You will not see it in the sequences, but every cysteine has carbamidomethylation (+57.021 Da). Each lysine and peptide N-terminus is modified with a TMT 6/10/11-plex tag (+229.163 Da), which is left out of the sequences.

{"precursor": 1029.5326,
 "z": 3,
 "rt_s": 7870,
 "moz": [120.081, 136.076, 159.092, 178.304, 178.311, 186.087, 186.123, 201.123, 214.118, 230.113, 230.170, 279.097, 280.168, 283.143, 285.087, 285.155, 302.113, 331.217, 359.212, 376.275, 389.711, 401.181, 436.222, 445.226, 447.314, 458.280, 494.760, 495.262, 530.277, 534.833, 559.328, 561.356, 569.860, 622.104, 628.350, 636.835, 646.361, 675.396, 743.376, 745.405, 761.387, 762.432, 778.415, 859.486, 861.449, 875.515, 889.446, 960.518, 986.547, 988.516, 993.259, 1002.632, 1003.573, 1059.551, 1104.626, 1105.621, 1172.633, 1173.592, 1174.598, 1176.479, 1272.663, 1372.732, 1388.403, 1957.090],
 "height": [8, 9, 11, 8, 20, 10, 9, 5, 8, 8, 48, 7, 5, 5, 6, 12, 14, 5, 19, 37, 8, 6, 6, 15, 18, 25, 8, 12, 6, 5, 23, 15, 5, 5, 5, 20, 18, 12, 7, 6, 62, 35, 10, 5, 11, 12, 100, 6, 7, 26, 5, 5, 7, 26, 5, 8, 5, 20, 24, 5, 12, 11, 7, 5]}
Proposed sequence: EVTSDQVANVVWDYFTQLSNNAK (prob. 99%)
Modified residues: only the fixed ones
Chemical formula: C132[13C]8H214N32[15N]2O44
Precursor mass error: -0.1 ppm
Explained intensity: 78%
Taxon: Mus musculus
Neutral mass: 3085.576 Da
Termini: one end was not made by the enzyme
Labelled peaks: 120.08 is immonium F; 136.08 is immonium Y; 159.09 is immonium W; 186.09 is int AN; 186.12 is int NV-CO; 201.12 is int VT; 214.12 is int NV; 230.11 is int TQ; 230.17 is cleaved tag; 279.10 is int DY; 285.16 is int VAN; 302.11 is int WD; 331.22 is a1; 359.21 is b1; 376.28 is y1; 401.18 is int VWD; 447.31 is y2; 458.28 is b2; 559.33 is b3; 561.36 is y3; 628.35 is b4-H2O; 646.36 is b4; 675.40 is y4; 743.38 is b5-H2O; 745.41 is y5-NH3; 761.39 is b5; 762.43 is y5; 861.45 is a6; 875.52 is y6; 889.45 is b6; 960.52 is a7; 986.55 is y7-NH3; 988.52 is b7; 1003.57 is y7; 1059.55 is b8; 1104.63 is y8; 1173.59 is b9; 1174.60 is b9 M+1; 1272.66 is b10

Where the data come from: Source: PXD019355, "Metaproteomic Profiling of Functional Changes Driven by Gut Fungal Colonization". Species of origin: Mus musculus. Experimental condition: material: jejunal tissue. Enzyme: trypsin. These are HCD spectra acquired on Orbitrap Fusion Lumos.